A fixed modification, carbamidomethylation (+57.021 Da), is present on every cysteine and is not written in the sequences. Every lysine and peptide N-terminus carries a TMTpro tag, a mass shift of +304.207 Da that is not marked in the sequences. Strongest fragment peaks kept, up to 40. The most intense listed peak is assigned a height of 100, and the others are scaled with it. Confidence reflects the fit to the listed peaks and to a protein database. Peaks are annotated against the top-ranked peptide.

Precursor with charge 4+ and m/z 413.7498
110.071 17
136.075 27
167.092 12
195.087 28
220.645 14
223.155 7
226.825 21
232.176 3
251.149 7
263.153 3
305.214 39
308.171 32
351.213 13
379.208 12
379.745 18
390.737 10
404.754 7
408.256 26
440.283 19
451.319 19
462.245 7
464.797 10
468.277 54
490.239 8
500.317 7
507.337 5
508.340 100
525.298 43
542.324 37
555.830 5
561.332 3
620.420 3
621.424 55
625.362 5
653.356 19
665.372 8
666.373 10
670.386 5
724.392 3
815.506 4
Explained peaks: 451.319 is y1+, 508.340 is y2+, 621.424 is y3+, 379.745 is y4++, 815.506 is y5+, 408.256 is y5++, 464.797 is y6++, 500.317 is y7++, 468.277 is b1+, 525.298 is b2+, 653.356 is b3+, 724.392 is b4+, 555.830 is y8-NH3++, 440.283 is a1+, 625.362 is a3+, 167.092 is int GH-CO, 195.087 is int GH, 223.155 is int HI-CO, 251.149 is int HI, 308.171 is int IGH, 379.208 is int AIGH, 110.071 is Imm-H, 136.075 is Imm-Y, 305.214 is cleaved tag
Best candidate: YGQAIGHIGK 99%
Modified residues: only the fixed ones
Formula: C63[13C]14H124N16[15N]4O19
Precursor error: -0.1 ppm
Matched intensity: 78%
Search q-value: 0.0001
Neutral mass: 1650.970 Da
Order not fixed by the main ion series: none

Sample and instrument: Digestion: trypsin. The spectra were recorded on Orbitrap Fusion Lumos.